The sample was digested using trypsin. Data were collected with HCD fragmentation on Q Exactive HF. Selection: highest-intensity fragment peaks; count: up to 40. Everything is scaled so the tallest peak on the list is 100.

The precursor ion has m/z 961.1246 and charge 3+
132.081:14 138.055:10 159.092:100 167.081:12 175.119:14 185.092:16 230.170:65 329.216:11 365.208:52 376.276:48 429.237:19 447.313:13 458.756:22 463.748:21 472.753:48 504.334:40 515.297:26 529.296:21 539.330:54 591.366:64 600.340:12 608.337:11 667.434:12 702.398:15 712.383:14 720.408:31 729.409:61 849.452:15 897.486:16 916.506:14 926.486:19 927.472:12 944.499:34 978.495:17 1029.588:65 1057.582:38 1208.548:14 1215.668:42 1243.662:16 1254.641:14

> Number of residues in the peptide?
The peptide is 21 residues long.

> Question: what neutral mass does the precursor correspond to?
The expression (m/z − 1.00728) × 3 evaluates to 2880.352 Da.

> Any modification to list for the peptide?
Yes. Modification(s): a TMT 6/10/11-plex tag on the N-terminus and a TMT 6/10/11-plex tag on K21.

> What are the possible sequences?
[+229.1629]-RVEDQSIWPSMDDDEEESGAK[+229.1629] (prob. 99%)

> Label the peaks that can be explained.
159.092 -> imm(W), 167.081 -> int(PS-H2O), 185.092 -> int(PS), 230.170 -> tag ion, 365.208 -> b4 2+, 376.276 -> y1, 429.237 -> b5 2+, 447.313 -> y2, 463.748 -> b6-H2O 2+, 472.753 -> b6 2+, 504.334 -> y3, 529.296 -> b7 2+, 591.366 -> y4, 702.398 -> y5-H2O, 712.383 -> b4-NH3, 720.408 -> y5, 729.409 -> b4, 849.452 -> y6, 916.506 -> a6, 926.486 -> b6-H2O, 927.472 -> b6-NH3, 944.499 -> b6, 978.495 -> y7, 1029.588 -> a7, 1057.582 -> b7, 1208.548 -> y9, 1215.668 -> a8, 1243.662 -> b8